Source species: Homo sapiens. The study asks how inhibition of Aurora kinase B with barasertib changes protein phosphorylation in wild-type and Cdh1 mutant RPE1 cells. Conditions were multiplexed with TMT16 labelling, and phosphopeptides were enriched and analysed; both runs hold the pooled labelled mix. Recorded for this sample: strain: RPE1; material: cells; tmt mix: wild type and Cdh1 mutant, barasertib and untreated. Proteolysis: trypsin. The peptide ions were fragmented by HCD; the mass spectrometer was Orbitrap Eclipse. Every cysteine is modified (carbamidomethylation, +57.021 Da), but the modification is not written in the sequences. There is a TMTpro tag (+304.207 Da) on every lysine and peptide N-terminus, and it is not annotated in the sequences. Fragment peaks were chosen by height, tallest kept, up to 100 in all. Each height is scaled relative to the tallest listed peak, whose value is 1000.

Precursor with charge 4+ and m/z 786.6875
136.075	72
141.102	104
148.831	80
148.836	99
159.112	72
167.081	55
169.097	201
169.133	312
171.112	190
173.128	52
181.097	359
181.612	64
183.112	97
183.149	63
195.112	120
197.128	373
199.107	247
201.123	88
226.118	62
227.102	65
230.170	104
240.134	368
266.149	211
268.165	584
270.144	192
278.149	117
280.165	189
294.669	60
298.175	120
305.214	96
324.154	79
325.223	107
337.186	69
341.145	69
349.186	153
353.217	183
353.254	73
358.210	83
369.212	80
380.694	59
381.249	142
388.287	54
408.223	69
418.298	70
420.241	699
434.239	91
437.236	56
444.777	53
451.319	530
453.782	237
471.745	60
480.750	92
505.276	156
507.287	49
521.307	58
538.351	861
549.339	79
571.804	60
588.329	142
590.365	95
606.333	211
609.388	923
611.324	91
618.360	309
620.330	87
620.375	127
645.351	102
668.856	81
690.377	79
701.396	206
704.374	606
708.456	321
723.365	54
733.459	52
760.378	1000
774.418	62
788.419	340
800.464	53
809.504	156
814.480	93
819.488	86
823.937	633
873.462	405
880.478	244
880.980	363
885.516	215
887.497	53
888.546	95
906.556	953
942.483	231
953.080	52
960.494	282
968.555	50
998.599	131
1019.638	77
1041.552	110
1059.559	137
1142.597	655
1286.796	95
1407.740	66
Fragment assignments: int. PA-CO 141.102; int. PA 169.097; int. PV-CO 169.133; int. VA 171.112; int. IS-CO 173.128; int. PT-H2O 181.097; int. IS-H2O 183.112; int. PP 195.112; int. PV 197.128; int. PT 199.107; int. IS 201.123; int. PAG 226.118; int. APA 240.134; int. PPA 266.149; int. PVA 268.165; int. PTV-H2O 280.165; int. PTV 298.175; tag ion 305.214; int. PAPA 337.186; int. PAGD 341.145; int. PAAL 353.217; int. PTVA 369.212; int. ALPV 381.249; int. PAPAA 408.223; b1+ 420.241; int. PPAPA 434.239; y6-H2O++ 444.777; y1+ 451.319; y6++ 453.782; int. PPAPAA 505.276; int. PAPAAL 521.307; y2+ 538.351; int. PAALPV 549.339; b3+ 588.329; y3+ 609.388; b4+ 645.351; y4+ 708.456; b5+ 760.378; y5+ 809.504; b6+ 873.462; y6-H2O+ 888.546; y6+ 906.556; b7-H2O+ 942.483; b7+ 960.494; y7+ 1019.638; b8-H2O+ 1041.552; b8+ 1059.559; b9-H3PO4+ 1142.597; y10+ 1286.796; b12-H3PO4+ 1407.740
Possible peptides:
- DPAGDISVT(ph)PPAPAALPVALPTVASK (99%)
Modified residues: phosphorylation on T9
Elemental formula: C127[13C]14H234N29[15N]4O44P
Theoretical neutral mass: 3142.7176 Da
Bonds covered: 15 of 25
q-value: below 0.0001
Protein: InaD-like protein (PATJ, Q8NI35)
Organism: Homo sapiens
Neutral mass: 3142.721 Da